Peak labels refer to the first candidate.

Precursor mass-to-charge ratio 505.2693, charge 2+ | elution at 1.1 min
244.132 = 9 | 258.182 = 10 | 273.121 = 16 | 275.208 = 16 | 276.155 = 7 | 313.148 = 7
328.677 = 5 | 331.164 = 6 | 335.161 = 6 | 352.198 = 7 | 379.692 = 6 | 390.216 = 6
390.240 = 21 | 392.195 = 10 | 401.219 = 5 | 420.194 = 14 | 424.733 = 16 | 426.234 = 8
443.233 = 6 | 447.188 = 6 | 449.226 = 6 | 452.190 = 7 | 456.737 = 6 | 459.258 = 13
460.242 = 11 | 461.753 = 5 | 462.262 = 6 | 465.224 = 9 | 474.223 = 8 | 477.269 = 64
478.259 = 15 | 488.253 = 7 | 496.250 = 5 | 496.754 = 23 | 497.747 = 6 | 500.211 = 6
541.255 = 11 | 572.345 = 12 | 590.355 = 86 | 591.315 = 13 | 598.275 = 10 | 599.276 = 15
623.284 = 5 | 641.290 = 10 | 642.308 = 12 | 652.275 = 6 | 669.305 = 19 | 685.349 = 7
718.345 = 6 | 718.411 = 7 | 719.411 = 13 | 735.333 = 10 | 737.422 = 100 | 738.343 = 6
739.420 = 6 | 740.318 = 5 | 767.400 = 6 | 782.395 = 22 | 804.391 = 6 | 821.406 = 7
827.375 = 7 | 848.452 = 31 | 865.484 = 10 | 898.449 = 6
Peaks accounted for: 244.132 is int(DK), 258.182 is y2-NH3+, 273.121 is b3+, 275.208 is y2+, 331.164 is int(SDK), 390.240 is y3+, 392.195 is a4+, 420.194 is b4+, 424.733 is y7-NH3++, 459.258 is y4-H2O+, 460.242 is y4-NH3+, 461.753 is y8++, 477.269 is y4+, 496.754 is precursor-NH3++, 572.345 is y5-H2O+, 590.355 is y5+, 719.411 is y6-H2O+, 735.333 is b7+, 737.422 is y6+, 848.452 is y7-NH3+, 865.484 is y7+
Sequence: SGQFLSDKK (prob. 99%)
Chemical formula: C44H72N12O15
Calculated mass: 1008.5240 Da
Error: +0.0 ppm
Intensity explained: 59%
Bond coverage: 7 of 8
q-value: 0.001
Observed mass: 1008.524 Da
Peptide ends: one end was not made by the enzyme
Order not shown by the fragments: none

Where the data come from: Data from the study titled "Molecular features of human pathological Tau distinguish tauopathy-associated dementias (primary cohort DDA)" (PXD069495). In terms of species, the sample is from Homo sapiens. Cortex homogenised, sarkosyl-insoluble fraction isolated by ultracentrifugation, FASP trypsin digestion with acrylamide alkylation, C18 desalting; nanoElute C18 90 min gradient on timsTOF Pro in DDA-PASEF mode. Digest: trypsin. Mass spectrometer: timsTOF Pro.